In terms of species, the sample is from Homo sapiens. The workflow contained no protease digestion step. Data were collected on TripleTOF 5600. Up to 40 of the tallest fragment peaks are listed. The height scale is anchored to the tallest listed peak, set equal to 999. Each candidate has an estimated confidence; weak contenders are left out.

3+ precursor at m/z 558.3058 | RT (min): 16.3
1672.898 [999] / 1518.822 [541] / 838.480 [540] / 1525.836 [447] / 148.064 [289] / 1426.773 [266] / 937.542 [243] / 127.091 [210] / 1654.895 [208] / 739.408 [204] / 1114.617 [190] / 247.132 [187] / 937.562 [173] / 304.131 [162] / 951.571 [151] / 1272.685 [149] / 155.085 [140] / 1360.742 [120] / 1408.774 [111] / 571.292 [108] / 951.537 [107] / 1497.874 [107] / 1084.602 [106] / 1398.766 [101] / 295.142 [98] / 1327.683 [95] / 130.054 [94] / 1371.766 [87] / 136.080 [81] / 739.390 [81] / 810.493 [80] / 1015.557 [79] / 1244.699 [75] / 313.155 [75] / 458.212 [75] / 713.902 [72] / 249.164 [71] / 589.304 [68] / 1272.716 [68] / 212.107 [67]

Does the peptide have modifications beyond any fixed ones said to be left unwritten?
No, nothing to report.

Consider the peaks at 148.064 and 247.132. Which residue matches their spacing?
Gap: 99.068 | Match: valine (V) | Residue mass: 99.068

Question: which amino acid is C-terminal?
Glutamate (E).

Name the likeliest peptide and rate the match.
GPGTYIPRKEVEVVE (99%)

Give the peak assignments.
127.091 a2+; 130.054 y1-H2O+; 136.080 imm(Y); 148.064 y1+; 155.085 b2+; 212.107 b3+; 247.132 y2+; 295.142 b4-H2O+; 313.155 b4+; 458.212 b5-H2O+; 571.292 b6-H2O+; 589.304 b6+; 713.902 b13++; 739.408 PRKEVE internal; 1084.602 y9+; 1327.683 b12+; 1360.742 y11+; 1408.774 b13-H2O+; 1426.773 b13+; 1497.874 a14+; 1518.822 y13+; 1525.836 b14+; 1672.898 precursor+

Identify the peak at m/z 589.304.
You are looking at b6+ at m/z 589.304, which corresponds to the first 6 residues (GPGTYI), charge 1+.